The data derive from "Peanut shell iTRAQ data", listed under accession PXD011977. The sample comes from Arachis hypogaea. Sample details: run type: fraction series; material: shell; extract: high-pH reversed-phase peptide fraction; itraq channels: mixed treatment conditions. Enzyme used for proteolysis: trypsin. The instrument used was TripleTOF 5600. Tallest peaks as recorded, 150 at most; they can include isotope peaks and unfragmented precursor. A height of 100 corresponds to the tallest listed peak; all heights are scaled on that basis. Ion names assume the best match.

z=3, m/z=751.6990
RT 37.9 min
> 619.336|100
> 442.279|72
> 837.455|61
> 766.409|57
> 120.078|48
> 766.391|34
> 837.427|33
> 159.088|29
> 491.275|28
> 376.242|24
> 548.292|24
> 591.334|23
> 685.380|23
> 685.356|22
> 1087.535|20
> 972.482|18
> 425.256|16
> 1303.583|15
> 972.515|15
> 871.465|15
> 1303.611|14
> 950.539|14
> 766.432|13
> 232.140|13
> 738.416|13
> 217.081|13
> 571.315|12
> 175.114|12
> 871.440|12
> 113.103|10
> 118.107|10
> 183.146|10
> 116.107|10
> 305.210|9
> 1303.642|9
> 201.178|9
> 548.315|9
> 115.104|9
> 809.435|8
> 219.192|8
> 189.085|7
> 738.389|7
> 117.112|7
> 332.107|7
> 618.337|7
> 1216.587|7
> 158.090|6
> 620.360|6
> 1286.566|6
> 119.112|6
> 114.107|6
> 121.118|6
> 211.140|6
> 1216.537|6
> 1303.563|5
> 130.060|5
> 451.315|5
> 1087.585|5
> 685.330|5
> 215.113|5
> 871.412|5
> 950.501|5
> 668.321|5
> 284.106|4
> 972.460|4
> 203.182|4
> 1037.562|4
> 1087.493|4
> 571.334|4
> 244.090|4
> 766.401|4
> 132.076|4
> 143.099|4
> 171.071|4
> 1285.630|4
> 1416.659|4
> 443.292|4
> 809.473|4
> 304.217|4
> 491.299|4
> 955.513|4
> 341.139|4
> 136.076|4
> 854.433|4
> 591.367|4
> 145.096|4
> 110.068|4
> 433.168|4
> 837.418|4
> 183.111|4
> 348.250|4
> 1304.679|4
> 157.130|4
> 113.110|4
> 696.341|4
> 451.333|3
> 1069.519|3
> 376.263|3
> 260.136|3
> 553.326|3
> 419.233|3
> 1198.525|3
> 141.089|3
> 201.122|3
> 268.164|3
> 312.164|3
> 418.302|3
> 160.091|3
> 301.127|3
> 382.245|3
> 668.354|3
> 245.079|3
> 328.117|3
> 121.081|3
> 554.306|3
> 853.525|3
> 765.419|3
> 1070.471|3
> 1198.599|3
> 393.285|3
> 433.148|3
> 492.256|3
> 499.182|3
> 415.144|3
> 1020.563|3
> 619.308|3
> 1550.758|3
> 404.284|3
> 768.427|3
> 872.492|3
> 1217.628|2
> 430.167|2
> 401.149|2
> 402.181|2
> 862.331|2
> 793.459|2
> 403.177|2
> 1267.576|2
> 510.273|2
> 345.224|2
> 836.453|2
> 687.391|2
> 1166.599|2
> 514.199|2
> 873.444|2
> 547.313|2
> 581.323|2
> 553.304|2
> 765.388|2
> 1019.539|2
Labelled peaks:
- 232.14: y2 +GR
- 345.22: y3 +L
- 442.28: y4 +P
- 571.32: y5 +E
- 685.36: y6 +N
- 871.44: y7 +W
- 972.48: y8 +T
- 1087.54: y9 +D
- 1216.54: y10 +E
- 1303.58: y11 +S
- 1416.66: y12 +I
- 376.24: b1 +(itraq8)-A
- 491.28: b2 +D
- 548.29: b3 +G
- 619.34: b4 +A
- 766.40: b5 +F
- 837.43: b6 +A
- 950.54: b7 +I
- 1037.56: b8 +S
- 1166.60: b9 +E
- 158.09: y1-NH3
- 215.11: y2-NH3
- 425.26: y4-NH3
- 553.30: y5-H2O
- 668.32: y6-NH3
- 1069.52: y9-H2O
- 1070.47: y9-NH3
- 1198.53: y10-H2O
- 1286.57: y11-NH3
- 1019.54: b8-H2O
- 1550.76: b12-H2O
- 348.25: a1
- 591.33: a4
- 183.11: internal IS-H2O
- 189.09: internal SE-CO
- 201.12: internal IS
- 217.08: internal SE
- 244.09: internal NE
- 268.16: internal PLG
- 301.13: internal WN
- 332.11: internal SED
- 430.17: internal WNE
- 305.21: intact tag
- 113.10: reporter ion
- 113.11: reporter ion
- 114.11: reporter ion
- 115.10: reporter ion
- 116.11: reporter ion
- 117.11: reporter ion
- 118.11: reporter ion
- 119.11: reporter ion
- 121.12: reporter ion
Best hit: (itraq8)-ADGAFAISEDTWNEPLGR
Estimated confidence: confident
Modified residues: an iTRAQ 8-plex tag on the N-terminus
Molecular formula: C92[13C]7H149N26[15N]O33
Calculated mass: 2252.1016 Da
Precursor error: -11.7 ppm
Matched intensity: 49%
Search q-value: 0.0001
Observed mass: 2252.075 Da